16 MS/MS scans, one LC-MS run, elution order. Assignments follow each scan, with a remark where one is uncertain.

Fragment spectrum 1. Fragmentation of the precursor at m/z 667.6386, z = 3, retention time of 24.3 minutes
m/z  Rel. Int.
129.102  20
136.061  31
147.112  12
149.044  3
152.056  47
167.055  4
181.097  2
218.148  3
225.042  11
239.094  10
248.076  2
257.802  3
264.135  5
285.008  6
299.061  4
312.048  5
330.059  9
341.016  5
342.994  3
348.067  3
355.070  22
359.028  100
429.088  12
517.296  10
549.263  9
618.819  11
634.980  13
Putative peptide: KSHSS(ph)PSLHQDEAPTTAK
Reliability: unlikely, 30%
Alternatives: KSHS(ph)SPSLHQDEAPTTAK (unlikely, 10%); KSHSSPS(ph)LHQDEAPTTAK (unlikely, 10%); KS(ph)HSSPSLHQDEAPTTAK (unlikely, 10%)
Too few site-determining ions to place the modification firmly.
Ion assignments for the first candidate:
* 129.102 = y1-H2O
* 147.112 = y1
* 218.148 = y2
* 517.296 = y5
* 549.263 = y10++
* 634.980 = parent-H3PO4+++

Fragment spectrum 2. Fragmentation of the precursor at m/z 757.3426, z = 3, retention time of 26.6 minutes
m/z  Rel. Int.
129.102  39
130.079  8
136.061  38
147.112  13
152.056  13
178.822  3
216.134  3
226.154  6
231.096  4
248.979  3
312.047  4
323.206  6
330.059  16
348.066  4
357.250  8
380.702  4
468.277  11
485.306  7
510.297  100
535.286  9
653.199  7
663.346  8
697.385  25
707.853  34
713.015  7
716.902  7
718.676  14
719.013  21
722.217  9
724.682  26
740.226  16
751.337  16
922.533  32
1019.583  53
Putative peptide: EEDC(cam)HS(ph)PTSKPPKPDQPLK
Reliability: probable, 85%
Calculated monoisotopic mass: 2269.0086 Da
Error: -1.2 ppm
Ion assignments:
* 129.102 = y1-H2O
* 147.112 = y1
* 216.134 = internal SK
* 226.154 = internal KP
* 231.096 = a2
* 323.206 = internal KPP
* 357.250 = y3
* 468.277 = y4-NH3
* 485.306 = y4
* 510.297 = y9++
* 535.286 = internal PPKPD
* 653.199 = b5-H2O
* 663.346 = internal PPKPDQ
* 697.385 = y6
* 716.902 = y13++
* 724.682 = parent-H3PO4+++
* 740.226 = b6-H3PO4
* 751.337 = parent-H2O+++
* 922.533 = y8
* 1019.583 = y9

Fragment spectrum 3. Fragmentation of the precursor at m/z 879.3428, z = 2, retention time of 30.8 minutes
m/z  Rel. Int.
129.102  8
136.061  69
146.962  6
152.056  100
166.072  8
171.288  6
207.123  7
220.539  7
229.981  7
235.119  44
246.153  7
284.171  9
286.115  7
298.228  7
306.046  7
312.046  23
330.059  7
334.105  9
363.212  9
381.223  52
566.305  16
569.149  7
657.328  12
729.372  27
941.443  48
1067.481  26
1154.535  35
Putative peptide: ADM(ox)TASGS(ph)PDYGQPHK
Reliability: probable, 95%
Calculated monoisotopic mass: 1756.6764 Da
Error: -3.0 ppm
Ion assignments:
* 129.102 = y1-H2O
* 284.171 = y2
* 334.105 = b3
* 363.212 = y3-H2O
* 381.223 = y3
* 566.305 = y5
* 729.372 = y6
* 941.443 = y8
* 1067.481 = y10-H3PO4
* 1154.535 = y11-H3PO4

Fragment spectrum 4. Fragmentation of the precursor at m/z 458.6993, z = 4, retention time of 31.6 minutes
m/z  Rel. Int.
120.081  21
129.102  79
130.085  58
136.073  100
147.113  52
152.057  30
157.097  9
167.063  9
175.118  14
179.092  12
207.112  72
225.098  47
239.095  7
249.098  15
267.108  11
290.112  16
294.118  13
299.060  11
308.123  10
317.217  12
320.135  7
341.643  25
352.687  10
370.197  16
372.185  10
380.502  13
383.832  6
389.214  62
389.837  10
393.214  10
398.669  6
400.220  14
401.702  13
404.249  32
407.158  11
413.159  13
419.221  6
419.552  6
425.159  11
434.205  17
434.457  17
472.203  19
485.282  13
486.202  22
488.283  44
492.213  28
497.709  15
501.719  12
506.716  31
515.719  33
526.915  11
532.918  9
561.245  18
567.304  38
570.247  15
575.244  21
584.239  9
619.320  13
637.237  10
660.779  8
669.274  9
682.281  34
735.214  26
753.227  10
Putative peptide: HSGSDRSS(ph)FSHYSGLK
Reliability: unlikely, 35%
Alternatives: HSGS(ph)DRSSFSHYSGLK (unlikely, 30%); HSGSDRS(ph)SFSHYSGLK (unlikely, 30%)
Too few site-determining ions to place the modification firmly.
Ion assignments for the first candidate:
* 120.081 = imm F
* 129.102 = y1-H2O
* 130.085 = y1-NH3
* 136.073 = imm Y
* 147.113 = y1
* 225.098 = b2
* 290.112 = internal YSG-H2O
* 308.123 = internal YSG
* 317.217 = y3
* 352.687 = y6++
* 398.669 = b8-H3PO4++
* 404.249 = y4
* 434.205 = parent-H3PO4++++
* 434.457 = parent-H3PO4++++ M+1
* 472.203 = b9-H3PO4++
* 515.719 = b10-H3PO4++
* 567.304 = y5
* 584.239 = b11-H3PO4++

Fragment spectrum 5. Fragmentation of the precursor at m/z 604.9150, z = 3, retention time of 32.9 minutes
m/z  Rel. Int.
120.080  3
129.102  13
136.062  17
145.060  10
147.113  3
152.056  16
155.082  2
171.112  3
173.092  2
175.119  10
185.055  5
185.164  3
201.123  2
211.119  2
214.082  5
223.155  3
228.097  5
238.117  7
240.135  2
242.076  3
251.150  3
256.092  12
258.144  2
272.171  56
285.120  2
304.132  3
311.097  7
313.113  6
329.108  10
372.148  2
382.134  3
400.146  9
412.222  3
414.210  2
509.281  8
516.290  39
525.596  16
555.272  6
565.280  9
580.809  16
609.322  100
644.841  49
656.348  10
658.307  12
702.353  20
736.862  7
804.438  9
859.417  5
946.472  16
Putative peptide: SGS(ph)DAGEARPPTPAS(ph)PR
Reliability: probable, 85%
Alternatives: S(ph)GSDAGEARPPTPAS(ph)PR (unlikely, 10%)
Too few site-determining ions to place the modification firmly.
Calculated monoisotopic mass: 1811.7241 Da
Error: -0.5 ppm
Ion assignments for the first candidate:
* 145.060 = b2
* 175.119 = y1
* 214.082 = b3-H3PO4
* 272.171 = y2
* 304.132 = y5++
* 329.108 = b4-H3PO4
* 400.146 = b5-H3PO4
* 414.210 = internal GEAR
* 509.281 = y5-H3PO4
* 516.290 = y10-H3PO4++
* 565.280 = y10++
* 580.809 = y11-H3PO4++
* 609.322 = y12-H3PO4++
* 644.841 = y13-H3PO4++
* 658.307 = y12++
* 702.353 = y14-H3PO4++
* 804.438 = y8-H3PO4

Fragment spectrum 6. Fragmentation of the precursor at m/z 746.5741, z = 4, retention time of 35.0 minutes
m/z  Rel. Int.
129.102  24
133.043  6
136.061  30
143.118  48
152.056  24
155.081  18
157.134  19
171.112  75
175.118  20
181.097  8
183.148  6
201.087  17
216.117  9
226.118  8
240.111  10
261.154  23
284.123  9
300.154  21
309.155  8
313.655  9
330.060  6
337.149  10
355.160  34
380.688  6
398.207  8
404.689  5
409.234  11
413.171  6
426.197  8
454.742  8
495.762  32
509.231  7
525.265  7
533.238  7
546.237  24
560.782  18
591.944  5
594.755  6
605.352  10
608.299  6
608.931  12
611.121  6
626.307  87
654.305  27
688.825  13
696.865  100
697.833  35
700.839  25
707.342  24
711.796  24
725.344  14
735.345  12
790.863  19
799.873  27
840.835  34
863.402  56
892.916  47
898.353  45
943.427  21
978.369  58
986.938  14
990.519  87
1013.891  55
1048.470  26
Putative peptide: VAEPGAEATSSTGEES(ph)GSEHPPAVPMHNK
Reliability: probable, 90%
Alternatives: VAEPGAEATSSTGEESGS(ph)EHPPAVPMHNK (unlikely, 5%)
Too few site-determining ions to place the modification firmly.
Calculated monoisotopic mass: 2982.2703 Da
Error: -1.0 ppm
Ion assignments for the first candidate:
* 129.102 = y1-H2O
* 143.118 = a2
* 155.081 = internal PG
* 171.112 = b2
* 201.087 = internal AE
* 226.118 = internal PGA
* 261.154 = y2
* 284.123 = internal EPG
* 300.154 = b3
* 313.655 = y5++
* 355.160 = internal AEPG
* 398.207 = y3
* 426.197 = internal PGAEA
* 495.762 = y9++
* 525.265 = b6
* 626.307 = y5
* 654.305 = b7
* 700.839 = y13++
* 707.342 = b8-H2O
* 725.344 = b8
* 735.345 = y14-H3PO4++
* 799.873 = y15-H3PO4++
* 943.427 = y18-H3PO4++
* 986.938 = y19-H3PO4++
* 990.519 = y9

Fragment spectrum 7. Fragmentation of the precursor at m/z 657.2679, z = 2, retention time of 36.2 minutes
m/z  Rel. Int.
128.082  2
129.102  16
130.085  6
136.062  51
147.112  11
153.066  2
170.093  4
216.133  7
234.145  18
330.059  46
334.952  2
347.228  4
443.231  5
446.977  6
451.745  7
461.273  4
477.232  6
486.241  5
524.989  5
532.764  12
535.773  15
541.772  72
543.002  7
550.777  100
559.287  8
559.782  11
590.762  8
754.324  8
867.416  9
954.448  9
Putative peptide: QS(ph)SS(ph)RFNLSK
Reliability: unlikely, 30%
Alternatives: QSS(ph)S(ph)RFNLSK (unlikely, 30%); QS(ph)S(ph)SRFNLSK (unlikely, 30%)
Too few site-determining ions to place the modification firmly.
Ion assignments for the first candidate:
* 129.102 = y1-H2O
* 130.085 = y1-NH3
* 147.112 = y1
* 216.133 = y2-H2O
* 234.145 = y2
* 347.228 = y3
* 461.273 = y4

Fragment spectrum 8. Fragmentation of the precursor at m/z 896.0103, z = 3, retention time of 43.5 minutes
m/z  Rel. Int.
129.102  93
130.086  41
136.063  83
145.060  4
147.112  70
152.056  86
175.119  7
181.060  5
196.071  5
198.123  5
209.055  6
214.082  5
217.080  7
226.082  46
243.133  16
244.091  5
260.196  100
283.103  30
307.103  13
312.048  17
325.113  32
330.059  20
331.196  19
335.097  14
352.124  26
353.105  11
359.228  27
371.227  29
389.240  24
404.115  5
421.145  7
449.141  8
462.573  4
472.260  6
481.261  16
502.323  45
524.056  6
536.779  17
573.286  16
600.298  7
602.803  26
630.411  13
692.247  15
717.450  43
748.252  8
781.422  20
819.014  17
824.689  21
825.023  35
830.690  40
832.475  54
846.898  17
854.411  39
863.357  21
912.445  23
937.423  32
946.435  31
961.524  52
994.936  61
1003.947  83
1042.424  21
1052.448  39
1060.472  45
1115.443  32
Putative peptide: (pyro)-QNGS(ph)NDSDRYS(ph)DNEEDSKIELK
Reliability: possible, 50%
Alternatives: (pyro)-QNGSNDS(ph)DRYS(ph)DNEEDSKIELK (unlikely, 20%); (pyro)-QNGS(ph)NDS(ph)DRYSDNEEDSKIELK (unlikely, 10%); (pyro)-QNGS(ph)NDSDRY(ph)SDNEEDSKIELK (unlikely, 5%)
Too few site-determining ions to place the modification firmly.
Ion assignments for the first candidate:
* 129.102 = y1-H2O
* 130.086 = y1-NH3
* 147.112 = y1
* 209.055 = b2-NH3
* 226.082 = b2
* 243.133 = internal IE
* 244.091 = internal NE
* 260.196 = y2
* 283.103 = b3
* 352.124 = b4-H3PO4
* 359.228 = y6++
* 371.227 = y3-H2O
* 389.240 = y3
* 472.260 = y8-H2O++
* 481.261 = y8++
* 502.323 = y4
* 536.779 = y9-H2O++
* 602.803 = y10++
* 630.411 = y5
* 717.450 = y6
* 832.475 = y7
* 854.411 = y14-H3PO4++
* 863.357 = parent-H3PO4+++
* 961.524 = y8

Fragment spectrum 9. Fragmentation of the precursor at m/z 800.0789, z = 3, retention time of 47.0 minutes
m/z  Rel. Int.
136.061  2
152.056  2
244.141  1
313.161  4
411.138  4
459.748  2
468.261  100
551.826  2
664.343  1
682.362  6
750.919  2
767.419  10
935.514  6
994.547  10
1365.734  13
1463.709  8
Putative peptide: SRS(ph)PLLVTVVESDPRPQGQPR
Reliability: possible, 60%
Ion assignments:
* 244.141 = b2
* 313.161 = b3-H3PO4
* 411.138 = b3
* 459.748 = y8-NH3++
* 468.261 = y8++
* 682.362 = y6
* 767.419 = parent-H3PO4+++
* 935.514 = y8
* 994.547 = y18++
* 1365.734 = b13-H3PO4
* 1463.709 = b13

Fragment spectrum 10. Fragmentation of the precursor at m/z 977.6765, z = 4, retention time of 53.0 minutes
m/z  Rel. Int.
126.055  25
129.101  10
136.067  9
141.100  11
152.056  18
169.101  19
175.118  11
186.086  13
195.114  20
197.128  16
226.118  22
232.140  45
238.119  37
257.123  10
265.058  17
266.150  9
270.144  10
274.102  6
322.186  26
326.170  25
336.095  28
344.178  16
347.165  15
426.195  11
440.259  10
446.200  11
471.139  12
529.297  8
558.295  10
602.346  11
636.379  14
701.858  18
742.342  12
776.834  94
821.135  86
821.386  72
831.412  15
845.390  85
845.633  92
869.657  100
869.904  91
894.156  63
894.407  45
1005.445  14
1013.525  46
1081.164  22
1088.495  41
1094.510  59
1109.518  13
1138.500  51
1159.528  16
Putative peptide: S(ph)PAPPPPAVFPAARPEPGDGLSS(ph)PAGGSYETGDRDDGR
Reliability: possible, 45%
Alternatives: S(ph)PAPPPPAVFPAARPEPGDGLS(ph)SPAGGSYETGDRDDGR (unlikely, 10%)
Too few site-determining ions to place the modification firmly.
Ion assignments for the first candidate:
* 175.118 = y1
* 186.086 = internal AGG
* 226.118 = internal PAG
* 232.140 = y2
* 238.119 = b3-H3PO4
* 265.058 = b2
* 266.150 = internal PAP
* 274.102 = internal TGD
* 336.095 = b3
* 347.165 = y3
* 446.200 = y8++
* 776.834 = y15++
* 894.407 = b9
* 1005.445 = y29+++

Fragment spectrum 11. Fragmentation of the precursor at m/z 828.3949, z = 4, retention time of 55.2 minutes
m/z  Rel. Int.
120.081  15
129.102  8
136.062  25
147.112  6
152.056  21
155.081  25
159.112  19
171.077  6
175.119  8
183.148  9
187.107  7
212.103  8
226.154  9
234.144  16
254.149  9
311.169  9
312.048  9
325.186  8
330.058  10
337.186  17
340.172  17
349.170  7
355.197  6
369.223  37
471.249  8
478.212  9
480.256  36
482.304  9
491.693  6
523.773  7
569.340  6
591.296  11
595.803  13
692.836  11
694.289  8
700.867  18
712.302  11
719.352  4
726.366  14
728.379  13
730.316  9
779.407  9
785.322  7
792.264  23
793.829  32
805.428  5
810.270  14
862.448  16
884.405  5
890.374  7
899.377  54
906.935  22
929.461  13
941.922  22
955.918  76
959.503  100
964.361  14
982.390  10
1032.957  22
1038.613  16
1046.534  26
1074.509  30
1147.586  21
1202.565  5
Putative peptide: RNS(ph)PM(ox)AQTPPC(cam)HLPNIPGVTSPGTLIEDSK
Reliability: probable, 95%
Alternatives: RNSPM(ox)AQT(ph)PPC(cam)HLPNIPGVTSPGTLIEDSK (unlikely, 5%)
Too few site-determining ions to place the modification firmly.
Calculated monoisotopic mass: 3309.5523 Da
Error: -0.5 ppm
Ion assignments for the first candidate:
* 129.102 = y1-H2O
* 147.112 = y1
* 155.081 = internal PG
* 212.103 = internal PN
* 234.144 = y2
* 254.149 = internal PGV
* 325.186 = internal LPN
* 340.172 = b3-H3PO4
* 349.170 = y3
* 355.197 = internal PGVT
* 471.249 = y9-H2O++
* 478.212 = y4
* 480.256 = y9++
* 491.693 = b8++
* 523.773 = y10++
* 591.296 = y5
* 700.867 = y14++
* 785.322 = b13-NH3++
* 793.829 = b13++
* 805.428 = y7
* 862.448 = y8
* 884.405 = b8-H3PO4
* 890.374 = b15-H2O++
* 899.377 = b15++
* 906.935 = b16-H3PO4++
* 955.918 = b16++
* 959.503 = y9
* 964.361 = b8-H2O
* 1032.957 = b18++
* 1046.534 = y10
* 1147.586 = y11

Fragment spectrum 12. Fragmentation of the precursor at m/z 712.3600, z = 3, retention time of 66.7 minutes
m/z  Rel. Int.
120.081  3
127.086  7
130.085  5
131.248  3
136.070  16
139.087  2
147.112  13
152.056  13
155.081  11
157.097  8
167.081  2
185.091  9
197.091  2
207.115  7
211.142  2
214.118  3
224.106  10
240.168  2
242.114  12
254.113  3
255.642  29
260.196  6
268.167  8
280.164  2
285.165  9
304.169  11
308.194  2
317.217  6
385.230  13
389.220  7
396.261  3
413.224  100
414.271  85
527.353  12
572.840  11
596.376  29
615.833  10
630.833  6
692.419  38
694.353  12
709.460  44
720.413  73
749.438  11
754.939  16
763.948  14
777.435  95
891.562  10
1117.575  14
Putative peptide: RQQPPLGPSS(ph)SLLS(ph)LPGLK
Reliability: possible, 45%
Alternatives: RQQPPLGPS(ph)SSLLS(ph)LPGLK (unlikely, 35%); RQQPPLGPSSS(ph)LLS(ph)LPGLK (unlikely, 20%)
Too few site-determining ions to place the modification firmly.
Ion assignments for the first candidate:
* 127.086 = internal GP-CO
* 130.085 = y1-NH3
* 147.112 = y1
* 155.081 = internal GP
* 157.097 = internal PS-CO
* 167.081 = internal PS-H2O
* 185.091 = internal PS
* 207.115 = b3++
* 211.142 = internal PL
* 242.114 = internal GPS
* 255.642 = b4++
* 260.196 = y2
* 285.165 = b2
* 304.169 = b5++
* 308.194 = internal PPL
* 317.217 = y3
* 385.230 = a3
* 389.220 = b7++
* 396.261 = y4-H2O
* 413.224 = b3
* 414.271 = y4
* 527.353 = y5
* 596.376 = y6-H3PO4
* 615.833 = b12-H3PO4++
* 630.833 = y12-H3PO4++
* 692.419 = a6
* 694.353 = y6
* 709.460 = y7-H3PO4
* 720.413 = b6
* 749.438 = a7
* 777.435 = b7
* 1117.575 = b11-H3PO4

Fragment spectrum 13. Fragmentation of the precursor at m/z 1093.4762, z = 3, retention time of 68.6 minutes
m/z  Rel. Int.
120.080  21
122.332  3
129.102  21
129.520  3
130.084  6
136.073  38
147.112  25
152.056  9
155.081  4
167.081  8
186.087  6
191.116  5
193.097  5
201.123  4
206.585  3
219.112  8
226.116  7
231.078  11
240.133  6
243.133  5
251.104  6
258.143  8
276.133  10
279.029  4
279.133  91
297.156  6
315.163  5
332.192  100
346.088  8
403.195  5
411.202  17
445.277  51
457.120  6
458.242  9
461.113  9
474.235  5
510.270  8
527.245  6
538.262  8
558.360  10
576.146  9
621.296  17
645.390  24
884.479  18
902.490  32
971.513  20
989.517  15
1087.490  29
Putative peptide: FAGYVTSIAATELEDDDDDYSSS(ph)TSLLGQK
Reliability: possible, 40%
Alternatives: FAGYVTSIAATELEDDDDDYSS(ph)STSLLGQK (unlikely, 35%); FAGYVTSIAATELEDDDDDYSSST(ph)SLLGQK (unlikely, 10%)
Too few site-determining ions to place the modification firmly.
Ion assignments for the first candidate:
* 120.080 = imm F
* 129.102 = y1-H2O
* 130.084 = y1-NH3
* 136.073 = imm Y
* 147.112 = y1
* 186.087 = internal GQ
* 191.116 = a2
* 201.123 = internal VT
* 219.112 = b2
* 243.133 = internal EL
* 251.104 = internal YS
* 258.143 = y2-NH3
* 276.133 = b3
* 315.163 = y3-NH3
* 332.192 = y3
* 346.088 = internal DDD
* 445.277 = y4
* 461.113 = internal DDDD
* 510.270 = a5
* 538.262 = b5
* 558.360 = y5
* 621.296 = b6-H2O
* 645.390 = y6
* 902.490 = y9-H3PO4
* 989.517 = y10-H3PO4
* 1087.490 = y10

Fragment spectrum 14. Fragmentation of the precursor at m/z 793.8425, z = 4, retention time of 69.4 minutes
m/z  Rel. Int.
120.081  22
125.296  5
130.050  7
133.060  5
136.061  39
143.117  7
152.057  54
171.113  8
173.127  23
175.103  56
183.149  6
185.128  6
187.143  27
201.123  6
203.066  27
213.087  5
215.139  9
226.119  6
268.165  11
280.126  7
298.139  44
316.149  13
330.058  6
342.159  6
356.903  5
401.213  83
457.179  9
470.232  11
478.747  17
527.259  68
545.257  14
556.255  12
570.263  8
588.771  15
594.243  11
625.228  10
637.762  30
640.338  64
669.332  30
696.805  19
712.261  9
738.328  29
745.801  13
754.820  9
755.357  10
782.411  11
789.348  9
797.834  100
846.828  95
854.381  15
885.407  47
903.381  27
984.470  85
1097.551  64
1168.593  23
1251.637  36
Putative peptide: DSLLDGHFVLATLSDTDSHS(ph)QDLGS(ph)PER
Reliability: probable, 85%
Alternatives: DSLLDGHFVLATLSDTDS(ph)HSQDLGS(ph)PER (unlikely, 10%)
Too few site-determining ions to place the modification firmly.
Calculated monoisotopic mass: 3171.3435 Da
Error: -0.8 ppm
Ion assignments for the first candidate:
* 120.081 = imm F
* 143.117 = internal LG-CO
* 171.113 = internal LG
* 173.127 = internal SL-CO
* 185.128 = internal LA
* 187.143 = internal TL-CO
* 201.123 = internal SL
* 203.066 = b2
* 215.139 = internal TL
* 298.139 = b3-H2O
* 316.149 = b3
* 401.213 = y3
* 457.179 = internal DGHF
* 470.232 = y4-H3PO4
* 527.259 = y5-H3PO4
* 594.243 = y10-H3PO4++
* 625.228 = y5
* 637.762 = y11-H3PO4++
* 640.338 = y6-H3PO4
* 738.328 = b7
* 745.801 = y13-H3PO4++
* 755.357 = y7-H3PO4
* 789.348 = parent-H2O++++
* 846.828 = y15-H3PO4++
* 885.407 = b8
* 903.381 = y16-H3PO4++
* 984.470 = b9
* 1097.551 = b10
* 1168.593 = b11
* 1251.637 = b12-H2O

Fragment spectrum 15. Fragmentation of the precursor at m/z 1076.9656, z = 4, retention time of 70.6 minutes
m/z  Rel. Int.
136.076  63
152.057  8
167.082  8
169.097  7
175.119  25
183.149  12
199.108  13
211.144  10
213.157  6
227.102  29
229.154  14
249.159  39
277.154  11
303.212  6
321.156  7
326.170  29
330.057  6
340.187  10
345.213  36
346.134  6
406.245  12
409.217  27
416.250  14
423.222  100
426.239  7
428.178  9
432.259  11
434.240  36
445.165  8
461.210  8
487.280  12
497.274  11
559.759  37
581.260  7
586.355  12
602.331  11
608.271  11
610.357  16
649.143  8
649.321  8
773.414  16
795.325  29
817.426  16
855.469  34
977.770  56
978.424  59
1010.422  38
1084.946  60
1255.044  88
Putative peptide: YLPLNT(ph)ALYEPPLDPELPALDSDGDS(ph)DDGEDGRGDEKR
Reliability: unlikely, 20%
Alternatives: YLPLNTALY(ph)EPPLDPELPALDSDGDS(ph)DDGEDGRGDEKR (unlikely, 20%); YLPLNTALYEPPLDPELPALDS(ph)DGDS(ph)DDGEDGRGDEKR (unlikely, 10%)
Too few site-determining ions to place the modification firmly.
Ion assignments for the first candidate:
* 136.076 = imm Y
* 175.119 = y1
* 249.159 = a2
* 277.154 = b2
* 303.212 = y2
* 326.170 = internal PLD
* 340.187 = internal PEL
* 409.217 = y7++
* 423.222 = internal PPLD
* 432.259 = y3
* 559.759 = y10++
* 608.271 = y11-H2O++
* 649.321 = internal PPLDPE
* 795.325 = y15-H3PO4++
* 817.426 = y7

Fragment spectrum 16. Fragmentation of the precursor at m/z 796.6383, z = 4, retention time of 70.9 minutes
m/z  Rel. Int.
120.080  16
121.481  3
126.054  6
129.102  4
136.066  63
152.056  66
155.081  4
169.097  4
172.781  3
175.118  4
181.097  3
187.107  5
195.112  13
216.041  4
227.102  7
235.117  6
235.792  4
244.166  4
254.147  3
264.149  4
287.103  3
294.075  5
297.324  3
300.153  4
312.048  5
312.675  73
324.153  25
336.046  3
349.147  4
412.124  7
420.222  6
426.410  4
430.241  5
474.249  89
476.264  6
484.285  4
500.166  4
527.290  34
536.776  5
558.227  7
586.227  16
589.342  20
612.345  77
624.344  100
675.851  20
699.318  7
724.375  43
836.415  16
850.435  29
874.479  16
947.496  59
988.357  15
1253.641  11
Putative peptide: NSFNNPAY(ph)YVLEGVPHQLLPPEPPSPAR
Reliability: possible, 60%
Alternatives: NSFNNPAYY(ph)VLEGVPHQLLPPEPPSPAR (unlikely, 20%); NS(ph)FNNPAYYVLEGVPHQLLPPEPPSPAR (unlikely, 10%)
Too few site-determining ions to place the modification firmly.
Ion assignments for the first candidate:
* 120.080 = imm F
* 169.097 = internal PA
* 175.118 = y1
* 195.112 = internal PP
* 216.041 = imm Y(ph)
* 227.102 = internal PE
* 235.117 = internal PH
* 254.147 = internal GVP
* 264.149 = y5++
* 300.153 = internal LEG
* 312.675 = y6++
* 324.153 = internal PPE
* 349.147 = b3
* 412.124 = internal PAY(ph)
* 430.241 = y4
* 474.249 = y9++
* 527.290 = y5
* 589.342 = internal PHQLL
* 624.344 = y6
* 850.435 = y8
* 947.496 = y9
* 988.357 = b8

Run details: The sample analysed here came from Homo sapiens. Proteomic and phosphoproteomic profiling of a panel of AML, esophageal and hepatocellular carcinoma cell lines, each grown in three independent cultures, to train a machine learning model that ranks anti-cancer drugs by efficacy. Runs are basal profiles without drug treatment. Recorded for this sample: material: cancer cell line. Proteins were proteolysed with trypsin. The instrument in this experiment was Q Exactive Plus.